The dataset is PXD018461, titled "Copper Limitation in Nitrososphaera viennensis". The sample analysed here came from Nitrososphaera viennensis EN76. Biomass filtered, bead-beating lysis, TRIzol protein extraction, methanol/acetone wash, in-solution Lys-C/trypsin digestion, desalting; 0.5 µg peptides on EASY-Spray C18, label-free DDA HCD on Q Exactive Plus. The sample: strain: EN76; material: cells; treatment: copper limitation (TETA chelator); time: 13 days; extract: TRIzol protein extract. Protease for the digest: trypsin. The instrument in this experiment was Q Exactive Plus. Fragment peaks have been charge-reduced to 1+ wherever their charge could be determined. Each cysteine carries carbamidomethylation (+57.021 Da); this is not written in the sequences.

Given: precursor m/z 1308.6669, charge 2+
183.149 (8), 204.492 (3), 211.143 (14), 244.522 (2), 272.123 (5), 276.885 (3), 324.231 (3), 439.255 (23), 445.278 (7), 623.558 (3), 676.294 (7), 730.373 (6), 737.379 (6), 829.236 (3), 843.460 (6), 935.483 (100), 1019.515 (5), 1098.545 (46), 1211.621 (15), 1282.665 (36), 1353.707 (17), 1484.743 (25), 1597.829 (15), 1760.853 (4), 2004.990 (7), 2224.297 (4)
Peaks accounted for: 183.149 internal PI-CO; 211.143 internal PI; 272.123 b3-H2O; 324.231 internal PIL; 439.255 internal PILD; 445.278 y4; 676.294 internal PTYENA; 730.373 internal PILDQY; 737.379 y6; 935.483 y8; 1019.515 b9; 1098.545 y9; 1211.621 y10; 1282.665 y11; 1353.707 y12; 1484.743 y13; 1597.829 y14
ID: TSTPILDQYIMAALYPTYENALK
Match probability: 0.90
Mods: none
Molecular formula: C120H186N26O37S
Calculated monoisotopic mass: 2615.3193 Da
Error: -0.0 ppm
Intensity explained: 90%
From protein: Putative alpha/beta hydrolase fold protein (NVIE_002500, A0A060HLJ6)
Position in protein: 136-158
Species: Nitrososphaera viennensis
Measured neutral mass: 2615.319 Da